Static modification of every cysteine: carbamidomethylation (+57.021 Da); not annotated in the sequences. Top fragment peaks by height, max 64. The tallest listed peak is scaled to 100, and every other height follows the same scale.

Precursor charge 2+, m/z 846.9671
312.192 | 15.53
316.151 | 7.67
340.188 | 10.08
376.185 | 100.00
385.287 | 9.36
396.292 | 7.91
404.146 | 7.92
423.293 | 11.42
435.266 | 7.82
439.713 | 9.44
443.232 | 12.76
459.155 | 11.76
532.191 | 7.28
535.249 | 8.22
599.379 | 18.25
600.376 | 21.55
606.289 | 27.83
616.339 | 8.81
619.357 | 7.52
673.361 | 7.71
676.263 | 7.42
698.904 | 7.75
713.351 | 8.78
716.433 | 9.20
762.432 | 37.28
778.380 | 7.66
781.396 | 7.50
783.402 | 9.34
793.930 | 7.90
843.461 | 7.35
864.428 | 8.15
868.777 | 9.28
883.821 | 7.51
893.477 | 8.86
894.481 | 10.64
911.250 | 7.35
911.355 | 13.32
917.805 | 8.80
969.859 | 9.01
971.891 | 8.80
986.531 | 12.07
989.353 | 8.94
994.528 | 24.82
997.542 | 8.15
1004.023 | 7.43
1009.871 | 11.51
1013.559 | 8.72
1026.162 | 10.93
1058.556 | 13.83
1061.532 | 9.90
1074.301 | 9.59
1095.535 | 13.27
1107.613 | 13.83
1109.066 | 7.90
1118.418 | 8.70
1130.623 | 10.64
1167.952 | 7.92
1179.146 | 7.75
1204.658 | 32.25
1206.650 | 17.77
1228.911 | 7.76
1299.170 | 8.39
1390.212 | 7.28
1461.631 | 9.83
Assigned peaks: 599.379: y5; 762.432: y6; 893.477: y7; 994.528: y8; 1107.613: y9; 1204.658: y10; 376.185: b3; 312.192: internal PIT; 340.188: internal PEL; 443.232: internal PITM
Possible peptides:
1. LFDLPITMYPELIK	0.99
Modifications: none; Molecular formula: C82H129N15O21S; Theoretical neutral mass: 1691.9208 Da; Error: -0.7 ppm; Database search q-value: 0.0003; Neutral mass: 1691.920 Da; Order not shown by the fragments: L1-D3, P10-K14

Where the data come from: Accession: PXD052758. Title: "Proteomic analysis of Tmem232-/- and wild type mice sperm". Species of origin: Mus musculus. Experimental condition: material: sperm from caudal epididymis; time: 8 weeks old; multiplexed genotypes: Tmem232 knockout and wild type. The protein sample was treated with trypsin for digestion. Acquired on timsTOF Pro. Fragment m/z values are singly charged equivalents where a charge could be assigned, and as recorded otherwise.